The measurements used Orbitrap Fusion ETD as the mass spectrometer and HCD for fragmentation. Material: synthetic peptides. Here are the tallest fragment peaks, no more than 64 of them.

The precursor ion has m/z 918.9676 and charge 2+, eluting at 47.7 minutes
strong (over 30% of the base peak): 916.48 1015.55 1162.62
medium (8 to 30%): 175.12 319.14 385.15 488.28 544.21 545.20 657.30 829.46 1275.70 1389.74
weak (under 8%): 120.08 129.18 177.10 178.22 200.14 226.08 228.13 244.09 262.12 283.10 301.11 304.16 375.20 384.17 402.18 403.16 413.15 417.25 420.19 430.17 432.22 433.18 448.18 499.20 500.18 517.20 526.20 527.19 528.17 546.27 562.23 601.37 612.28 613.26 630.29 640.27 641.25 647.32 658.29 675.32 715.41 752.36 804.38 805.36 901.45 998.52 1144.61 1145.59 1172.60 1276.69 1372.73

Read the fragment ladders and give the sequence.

The neutral mass of the precursor (m/z 918.9676, 2+) is 1835.921 Da.

y ions, from the C-terminus, starting at water plus a proton (19.018):
y1 175.12: +156.10 = R
y2 304.16: +129.04 = E
y3 417.25: +113.09 = L/I
y4 488.28: +71.03 = A
y5 601.37: +113.09 = L/I
y6 715.41: +114.04 = N
y7 829.46: +114.05 = N
y8 916.48: +87.02 = S
y9 1015.55: +99.07 = V
y10 1162.62: +147.07 = F
y11 1275.70: +113.08 = L/I
y12 1389.74: +114.04 = N
What is left from the last y ion to MH+: 447.19 = an open gap

b series from the N-terminal end, starting value H+ (1.007):
b2 244.09: +243.08 = a gap, perhaps D + Q, or E + N, or G + W
b3 301.11: +57.02 = G
b4 448.18: +147.07 = F
b5 562.23: +114.05 = N
b6 675.32: +113.09 = L/I

What the steps support is [243.08]GFNLFVSNNLALER; they leave the rest open. L is written for L/I.

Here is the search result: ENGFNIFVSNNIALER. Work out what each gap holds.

EN weighs 243.086, for the gap of 243.08.
Its calculated mass is 1835.917 Da, and the precursor gives 1835.921.

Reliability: secure
Fragment matches:
- imm F, 120.08
- y1, 175.12
- NI-CO internal, 200.14
- b2-H2O, 226.08
- NI internal, 228.13
- b2, 244.09
- FN internal, 262.12
- b3-H2O, 283.10
- b3, 301.11
- y2, 304.16
- NGF internal, 319.14
- FNI internal, 375.20
- y3, 417.25
- a4, 420.19
- b4-H2O, 430.17
- GFNI internal, 432.22
- NGFN internal, 433.18
- b4, 448.18
- y4, 488.28
- b5-H2O, 544.21
- b5-NH3, 545.20
- b5, 562.23
- y5, 601.37
- a6, 647.32
- b6-H2O, 657.30
- b6-NH3, 658.29
- b6, 675.32
- y6, 715.41
- b7-H2O, 804.38
- b7-NH3, 805.36
- y7, 829.46
- y8, 916.48
- y9-NH3, 998.52
- y9, 1015.55
- y10-H2O, 1144.61
- y10-NH3, 1145.59
- y10, 1162.62
- y11, 1275.70
- y11 isotope, 1276.69
- y12-NH3, 1372.73
- y12, 1389.74